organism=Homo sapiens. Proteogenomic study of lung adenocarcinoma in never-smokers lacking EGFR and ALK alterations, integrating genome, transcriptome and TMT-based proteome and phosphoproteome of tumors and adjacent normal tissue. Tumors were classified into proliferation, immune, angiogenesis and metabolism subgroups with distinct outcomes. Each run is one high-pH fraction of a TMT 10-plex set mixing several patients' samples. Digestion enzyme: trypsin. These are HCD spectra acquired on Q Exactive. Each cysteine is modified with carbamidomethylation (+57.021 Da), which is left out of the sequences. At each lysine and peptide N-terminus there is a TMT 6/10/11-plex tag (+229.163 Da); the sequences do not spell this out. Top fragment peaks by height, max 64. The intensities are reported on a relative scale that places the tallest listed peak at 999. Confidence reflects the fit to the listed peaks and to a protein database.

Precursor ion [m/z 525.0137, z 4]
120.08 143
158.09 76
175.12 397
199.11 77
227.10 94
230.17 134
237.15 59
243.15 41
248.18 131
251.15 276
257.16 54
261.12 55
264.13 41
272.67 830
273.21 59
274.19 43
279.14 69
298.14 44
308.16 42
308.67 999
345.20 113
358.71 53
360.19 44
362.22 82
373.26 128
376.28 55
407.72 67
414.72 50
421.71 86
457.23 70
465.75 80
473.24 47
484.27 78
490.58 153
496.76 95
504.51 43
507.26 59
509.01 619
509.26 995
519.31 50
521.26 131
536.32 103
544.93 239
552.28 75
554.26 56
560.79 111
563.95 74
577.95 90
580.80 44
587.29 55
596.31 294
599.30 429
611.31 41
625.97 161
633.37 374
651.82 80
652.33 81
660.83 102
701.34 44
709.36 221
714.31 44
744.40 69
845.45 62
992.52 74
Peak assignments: 175.12 = y1; 274.19 = y2; 373.26 = y3; 536.32 = y4; 633.37 = y5; 345.20 = b1; 251.15 = b2++; 308.67 = b3++; 421.71 = b5++; 457.23 = b6++; 521.26 = b7++; 158.09 = y1-NH3; 257.16 = y2-NH3; 845.45 = y7-CH4SO; 992.52 = y8-CH4SO; 484.27 = b2-NH3; 599.30 = b3-NH3; 509.01 = precursor-CH4SO++++; 298.14 = int(PEA); 360.19 = int(PYV); 120.08 = immonium F; 230.17 = intact tag; 509.26 = precursor-CH4SO++++ isotope
Leading candidate: DRDPEAQFEM[+15.9949]PYVVR
Reliability: secure, 99%
Mods: oxidation on M10 | Elemental formula: C89[13C]4H142N23[15N]O29S | Calculated monoisotopic mass: 2096.0200 Da | Share of listed intensity explained: 56% | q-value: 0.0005 | Order not shown by the fragments: P4-E5, F8-M10